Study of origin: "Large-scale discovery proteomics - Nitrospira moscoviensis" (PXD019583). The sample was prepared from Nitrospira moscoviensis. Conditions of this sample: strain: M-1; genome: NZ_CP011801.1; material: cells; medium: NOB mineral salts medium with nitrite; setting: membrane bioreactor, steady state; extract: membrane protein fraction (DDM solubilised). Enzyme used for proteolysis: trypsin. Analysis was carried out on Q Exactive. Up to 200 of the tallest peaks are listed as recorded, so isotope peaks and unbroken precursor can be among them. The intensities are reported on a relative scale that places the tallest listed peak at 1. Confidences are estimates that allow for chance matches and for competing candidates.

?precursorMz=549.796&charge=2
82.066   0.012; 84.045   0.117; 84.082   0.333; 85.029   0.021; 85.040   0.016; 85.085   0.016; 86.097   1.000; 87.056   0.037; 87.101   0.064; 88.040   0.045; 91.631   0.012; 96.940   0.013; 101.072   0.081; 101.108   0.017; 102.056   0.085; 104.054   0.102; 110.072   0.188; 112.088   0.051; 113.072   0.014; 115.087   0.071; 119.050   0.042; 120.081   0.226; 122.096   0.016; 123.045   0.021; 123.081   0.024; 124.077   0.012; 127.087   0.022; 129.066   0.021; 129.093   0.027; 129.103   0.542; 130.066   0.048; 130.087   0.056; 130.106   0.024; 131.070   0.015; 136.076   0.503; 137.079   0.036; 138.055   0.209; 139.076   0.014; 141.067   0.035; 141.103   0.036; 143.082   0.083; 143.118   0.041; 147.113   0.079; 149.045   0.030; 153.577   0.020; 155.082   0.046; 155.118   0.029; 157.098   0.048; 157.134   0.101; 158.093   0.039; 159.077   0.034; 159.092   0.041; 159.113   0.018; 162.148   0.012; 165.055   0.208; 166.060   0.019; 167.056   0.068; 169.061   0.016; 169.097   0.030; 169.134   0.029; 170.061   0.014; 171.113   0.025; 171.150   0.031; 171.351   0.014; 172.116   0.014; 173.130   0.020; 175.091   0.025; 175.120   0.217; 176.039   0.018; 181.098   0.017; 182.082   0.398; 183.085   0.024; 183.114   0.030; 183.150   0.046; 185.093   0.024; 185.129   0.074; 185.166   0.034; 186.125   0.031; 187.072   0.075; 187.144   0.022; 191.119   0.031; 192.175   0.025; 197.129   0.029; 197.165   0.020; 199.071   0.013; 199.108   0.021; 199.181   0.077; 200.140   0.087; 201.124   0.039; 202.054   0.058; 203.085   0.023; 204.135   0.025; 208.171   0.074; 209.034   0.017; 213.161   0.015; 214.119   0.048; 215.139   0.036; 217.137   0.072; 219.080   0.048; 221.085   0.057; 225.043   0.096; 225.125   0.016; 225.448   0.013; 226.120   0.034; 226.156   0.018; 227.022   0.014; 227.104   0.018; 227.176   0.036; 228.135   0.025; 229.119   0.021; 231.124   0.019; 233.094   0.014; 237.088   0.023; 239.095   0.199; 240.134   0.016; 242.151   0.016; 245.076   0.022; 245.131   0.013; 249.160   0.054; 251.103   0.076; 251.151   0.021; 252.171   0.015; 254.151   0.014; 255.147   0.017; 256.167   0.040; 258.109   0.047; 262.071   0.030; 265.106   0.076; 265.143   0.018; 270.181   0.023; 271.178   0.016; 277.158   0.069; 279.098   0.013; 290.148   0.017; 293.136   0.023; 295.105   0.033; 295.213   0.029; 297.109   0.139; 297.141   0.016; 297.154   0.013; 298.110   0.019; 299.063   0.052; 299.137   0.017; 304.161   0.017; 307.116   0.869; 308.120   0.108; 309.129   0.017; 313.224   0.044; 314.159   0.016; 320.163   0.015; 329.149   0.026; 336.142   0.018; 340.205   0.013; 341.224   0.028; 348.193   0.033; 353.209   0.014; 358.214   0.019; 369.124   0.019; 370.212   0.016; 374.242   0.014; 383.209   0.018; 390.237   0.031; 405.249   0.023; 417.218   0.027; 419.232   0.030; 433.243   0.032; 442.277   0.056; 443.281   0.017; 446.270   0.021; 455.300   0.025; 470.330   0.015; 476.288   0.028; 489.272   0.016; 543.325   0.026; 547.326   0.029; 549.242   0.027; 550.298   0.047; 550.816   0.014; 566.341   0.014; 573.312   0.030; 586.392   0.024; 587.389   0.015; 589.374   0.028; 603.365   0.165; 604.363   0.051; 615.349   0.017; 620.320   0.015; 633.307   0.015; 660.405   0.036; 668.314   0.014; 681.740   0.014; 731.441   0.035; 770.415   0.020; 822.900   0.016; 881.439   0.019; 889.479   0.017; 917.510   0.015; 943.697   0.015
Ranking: {"AKIYLAAADY": "90%"}
Chemical formula: C52H79N11O15; Bonds covered: 8 of 9; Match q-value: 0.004; Residues whose order the peaks leave open: A1-K2
Ions assigned: 84.082: immonium K-NH3 | 85.085: immonium K-NH3 iso1 | 86.097: immonium L/I | 87.101: immonium L/I iso1 | 88.040: immonium D | 101.108: immonium K | 136.076: immonium Y | 137.079: immonium Y iso1 | 182.082: y1 | 183.085: y1 iso1 | 183.114: b2-NH3 | 200.140: b2 | 214.119: int AAA | 256.167: int LAA | 258.109: int AAD | 279.098: y2-H2O | 295.213: b3-H2O | 297.109: y2 | 298.110: y2 iso1 | 313.224: b3 | 329.149: int AAAD | 348.193: int YLA | 390.237: int IYL | 405.249: int KIY | 419.232: int YLAA | 476.288: b4 | 589.374: b5 | 660.405: b6 | 731.441: b7 | 881.439: y8-H2O | 917.510: b9